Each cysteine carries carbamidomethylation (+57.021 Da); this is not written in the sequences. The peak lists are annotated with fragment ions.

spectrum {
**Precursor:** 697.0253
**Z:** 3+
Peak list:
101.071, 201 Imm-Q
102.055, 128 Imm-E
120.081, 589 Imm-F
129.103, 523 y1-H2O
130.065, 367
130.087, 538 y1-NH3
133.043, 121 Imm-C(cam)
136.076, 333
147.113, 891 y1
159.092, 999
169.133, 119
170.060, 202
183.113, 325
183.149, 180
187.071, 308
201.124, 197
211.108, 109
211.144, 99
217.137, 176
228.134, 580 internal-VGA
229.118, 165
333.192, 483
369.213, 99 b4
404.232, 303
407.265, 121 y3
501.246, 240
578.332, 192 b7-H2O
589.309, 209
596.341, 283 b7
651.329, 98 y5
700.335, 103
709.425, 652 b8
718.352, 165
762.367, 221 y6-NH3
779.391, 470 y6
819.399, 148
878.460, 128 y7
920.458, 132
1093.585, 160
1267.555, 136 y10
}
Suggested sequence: TPAVVGALIDCNVQEDFIK, high
PTMs: only the fixed ones | Elemental formula: C92H149N23O30S | From protein: Clathrin heavy chain (Tb10.70.0830, Q38B01) | Location: 827-845 | Precursor neutral mass: 2088.054 Da | Residues whose order the peaks leave open: T1-V4, V5-A7, D10-N12, E15-D16, F17-I18

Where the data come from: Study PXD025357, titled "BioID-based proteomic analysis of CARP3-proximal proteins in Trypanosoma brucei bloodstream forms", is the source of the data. The sample under study is from Trypanosoma brucei. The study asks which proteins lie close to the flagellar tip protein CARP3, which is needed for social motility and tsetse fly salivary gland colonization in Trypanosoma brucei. Sample conditions: material: cells; time: bloodstream form. Proteins were proteolysed with trypsin. Source instrument: Q Exactive. Fragment m/z values are singly charged equivalents where a charge could be assigned, and as recorded otherwise.